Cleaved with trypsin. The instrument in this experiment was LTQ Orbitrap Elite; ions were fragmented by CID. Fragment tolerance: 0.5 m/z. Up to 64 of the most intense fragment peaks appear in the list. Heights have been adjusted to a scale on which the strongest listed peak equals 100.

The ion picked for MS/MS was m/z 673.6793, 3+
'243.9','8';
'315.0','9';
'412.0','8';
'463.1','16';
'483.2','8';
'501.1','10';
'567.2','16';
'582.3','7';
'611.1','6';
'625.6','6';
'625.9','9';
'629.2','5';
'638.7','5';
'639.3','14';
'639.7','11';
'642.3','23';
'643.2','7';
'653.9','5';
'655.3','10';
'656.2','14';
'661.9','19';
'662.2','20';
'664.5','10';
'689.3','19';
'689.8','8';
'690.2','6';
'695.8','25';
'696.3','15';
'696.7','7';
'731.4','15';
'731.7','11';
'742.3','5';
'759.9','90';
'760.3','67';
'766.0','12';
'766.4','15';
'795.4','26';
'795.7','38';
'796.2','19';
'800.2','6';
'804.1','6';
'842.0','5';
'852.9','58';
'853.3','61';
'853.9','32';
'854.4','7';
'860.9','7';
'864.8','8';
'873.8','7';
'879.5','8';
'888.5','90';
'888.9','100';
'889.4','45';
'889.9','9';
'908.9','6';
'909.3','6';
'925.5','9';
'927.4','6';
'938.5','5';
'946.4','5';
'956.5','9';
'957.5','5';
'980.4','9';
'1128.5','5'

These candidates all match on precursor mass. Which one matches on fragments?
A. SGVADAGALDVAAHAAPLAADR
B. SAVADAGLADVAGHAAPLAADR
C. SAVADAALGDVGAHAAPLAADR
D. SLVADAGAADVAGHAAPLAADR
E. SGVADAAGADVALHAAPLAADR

Candidate A.

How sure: 0.99
Interpreted peaks:
888.9	y19²⁺
759.9	y16²⁺
853.3	y18²⁺
795.7	y17²⁺
695.8	y14²⁺
642.3	y6
689.3	b16²⁺
731.4	y15²⁺
766.4	y8-H2O
639.3	y13²⁺
501.1	b6
625.9	y20³⁺
315.0	b4
956.5	b11
243.9	b3
483.2	b6-H2O
879.5	y19-H2O²⁺
643.2	y6 13C
629.2	b8
742.3	b9
653.9	b15²⁺
957.5	b11 13C